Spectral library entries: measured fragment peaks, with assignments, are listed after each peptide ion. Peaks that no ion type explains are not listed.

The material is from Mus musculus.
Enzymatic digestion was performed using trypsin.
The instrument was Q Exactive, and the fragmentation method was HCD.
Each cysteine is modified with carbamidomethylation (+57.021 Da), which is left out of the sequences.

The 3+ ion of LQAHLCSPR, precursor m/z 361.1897
84.045|0.06 = imm(Q-NH3)
86.097|1.00 = imm(L/I)
110.071|0.27 = imm(H)
112.087|0.03 = imm(R-NH3)
158.092|0.02 = y1-NH3+
175.119|0.14 = y1+
181.107|0.05 = AH-CO internal
209.102|0.16 = AH internal
223.155|0.04 = HL-CO internal
251.149|0.06 = HL internal
255.144|0.08 = y2-NH3+
272.171|0.06 = y2+
322.186|0.03 = AHL internal
337.160|0.03 = QAH internal
359.203|0.07 = y3+
385.191|0.33 = y6++
420.710|0.05 = y7++
433.218|0.04 = b4-NH3+
475.733|0.10 = y8-H2O++
476.226|0.20 = y8-NH3++
519.234|0.36 = y4+
632.317|0.34 = y5+
769.376|0.11 = y6+
Confidence: 99%